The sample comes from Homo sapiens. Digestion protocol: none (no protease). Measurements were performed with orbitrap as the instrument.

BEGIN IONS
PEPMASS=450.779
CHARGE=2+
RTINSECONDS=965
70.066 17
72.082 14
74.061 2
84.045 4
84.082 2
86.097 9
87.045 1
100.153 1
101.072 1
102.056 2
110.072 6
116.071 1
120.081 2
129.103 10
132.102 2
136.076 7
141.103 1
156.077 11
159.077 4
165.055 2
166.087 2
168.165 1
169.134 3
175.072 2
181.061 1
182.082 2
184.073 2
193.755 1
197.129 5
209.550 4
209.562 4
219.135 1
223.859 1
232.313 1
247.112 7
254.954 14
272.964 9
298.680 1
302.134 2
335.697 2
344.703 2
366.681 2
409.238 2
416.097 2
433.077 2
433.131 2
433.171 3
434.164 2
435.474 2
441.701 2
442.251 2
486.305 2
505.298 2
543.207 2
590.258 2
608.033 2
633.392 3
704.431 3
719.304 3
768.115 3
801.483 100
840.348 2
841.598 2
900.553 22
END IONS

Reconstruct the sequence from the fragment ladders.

In neutral form, the 2+ precursor at m/z 450.779 has a mass of 899.543 Da.

The y series is read from the C-terminus and starts from water plus a proton (19.018):
y1 132.102: +113.084 = L/I
y2 219.135: +87.033 = S
y(n) 505.298: +286.163 = a gap that this step does not resolve
y(n) 633.392: +128.094 = K
y(n) 704.431: +71.039 = A
y(n) 801.483: +97.052 = P
MH+ minus the last y ion: 99.07 = V

These steps get as far as VPAK<286.163>SL, leaving the gaps open. Any L could be I.

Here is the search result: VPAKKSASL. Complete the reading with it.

286.163: KSA, 286.164 by calculation
Whole peptide: calculated 899.544 Da, measured 899.543.

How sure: high, 99%
Interpreted peaks:
- immonium P, 70.066
- immonium V, 72.082
- immonium K-NH3, 84.082
- immonium L/I, 86.097
- y1, 132.102
- internal SA, 159.077
- a2, 169.134
- b2, 197.129
- y2, 219.135
- y5, 505.298
- y6, 633.392
- y7, 704.431
- y8, 801.483
- p, 900.553